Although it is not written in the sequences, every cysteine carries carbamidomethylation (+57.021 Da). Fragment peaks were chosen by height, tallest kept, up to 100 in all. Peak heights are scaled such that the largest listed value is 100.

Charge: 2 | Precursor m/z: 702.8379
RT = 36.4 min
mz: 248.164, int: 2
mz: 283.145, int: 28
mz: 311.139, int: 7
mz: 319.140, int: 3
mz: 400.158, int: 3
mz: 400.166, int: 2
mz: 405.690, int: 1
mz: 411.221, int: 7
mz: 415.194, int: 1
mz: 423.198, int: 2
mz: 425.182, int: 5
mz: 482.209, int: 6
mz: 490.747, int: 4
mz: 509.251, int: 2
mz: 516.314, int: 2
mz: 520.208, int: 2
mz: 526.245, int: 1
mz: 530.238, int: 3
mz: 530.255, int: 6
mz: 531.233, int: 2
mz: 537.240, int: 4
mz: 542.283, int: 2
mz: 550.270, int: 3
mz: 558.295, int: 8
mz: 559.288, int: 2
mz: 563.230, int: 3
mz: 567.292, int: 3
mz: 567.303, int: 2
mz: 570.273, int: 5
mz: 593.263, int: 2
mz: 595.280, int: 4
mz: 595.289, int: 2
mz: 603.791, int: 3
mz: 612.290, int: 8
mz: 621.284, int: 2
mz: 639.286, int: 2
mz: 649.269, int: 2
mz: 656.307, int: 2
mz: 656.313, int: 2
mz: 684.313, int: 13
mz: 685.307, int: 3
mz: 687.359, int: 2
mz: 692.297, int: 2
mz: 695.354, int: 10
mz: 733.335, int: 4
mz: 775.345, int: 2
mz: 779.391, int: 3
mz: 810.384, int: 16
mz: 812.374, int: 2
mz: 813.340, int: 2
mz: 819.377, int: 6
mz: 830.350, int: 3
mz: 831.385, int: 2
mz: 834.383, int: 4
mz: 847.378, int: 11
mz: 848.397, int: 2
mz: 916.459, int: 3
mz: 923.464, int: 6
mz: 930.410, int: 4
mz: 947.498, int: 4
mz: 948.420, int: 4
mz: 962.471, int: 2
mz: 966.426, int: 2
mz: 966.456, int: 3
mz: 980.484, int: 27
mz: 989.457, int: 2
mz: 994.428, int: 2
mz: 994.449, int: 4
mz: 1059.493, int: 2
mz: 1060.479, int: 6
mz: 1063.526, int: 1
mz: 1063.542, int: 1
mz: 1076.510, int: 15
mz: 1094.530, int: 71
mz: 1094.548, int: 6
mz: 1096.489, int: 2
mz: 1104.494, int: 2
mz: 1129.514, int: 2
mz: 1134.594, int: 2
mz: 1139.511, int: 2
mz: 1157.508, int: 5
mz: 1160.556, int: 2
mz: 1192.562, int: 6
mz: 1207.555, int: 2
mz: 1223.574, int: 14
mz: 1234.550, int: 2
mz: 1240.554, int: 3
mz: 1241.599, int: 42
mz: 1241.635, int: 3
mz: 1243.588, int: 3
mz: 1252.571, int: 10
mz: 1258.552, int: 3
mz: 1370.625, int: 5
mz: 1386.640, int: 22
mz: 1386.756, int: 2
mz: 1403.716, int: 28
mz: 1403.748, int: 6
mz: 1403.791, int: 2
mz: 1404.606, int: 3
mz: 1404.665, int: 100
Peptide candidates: {"YFNGIDHFYTK": "99%"}
Modified residues: none
Calculated mass: 1403.6510 Da
Explained intensity: 65%
Bonds covered: 10 of 10
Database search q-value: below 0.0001
Residues whose order the peaks leave open: none
Peak assignments: {"1404.67": "p", "1094.53": "y9", "1241.60": "y10", "283.15": "a2", "980.48": "y8", "810.38": "y6", "1076.51": "y9-H2O", "1223.57": "y10-H2O", "847.38": "b7", "695.35": "y5", "612.29": "y10-H2O^2+", "558.30": "y4", "311.14": "b2", "411.22": "y3", "923.46": "y7", "482.21": "b4", "819.38": "a7", "1157.51": "b9", "425.18": "b3", "490.75": "y8^2+", "994.45": "b8", "1240.55": "b10-H2O", "830.35": "b7-NH3", "563.23": "int DHFY", "567.29": "a5", "319.14": "int FNG", "1258.55": "b10", "962.47": "y8-H2O", "1139.51": "b9-H2O", "1129.51": "a9", "595.29": "b5", "248.16": "y2", "400.17": "int DHF", "423.20": "int GIDH", "692.30": "b6-H2O", "405.69": "y6^2+"}

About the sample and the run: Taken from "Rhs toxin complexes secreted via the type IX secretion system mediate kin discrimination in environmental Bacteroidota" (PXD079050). The sample material stems from Chryseobacterium nematophagum. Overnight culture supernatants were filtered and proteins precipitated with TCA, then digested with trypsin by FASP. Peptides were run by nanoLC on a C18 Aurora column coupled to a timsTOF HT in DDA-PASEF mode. Sample conditions: material: culture supernatant (secreted proteins); time: overnight culture; extract: TCA precipitation. The proteins underwent trypsin digestion. What were the spectra measured on? timsTOF HT.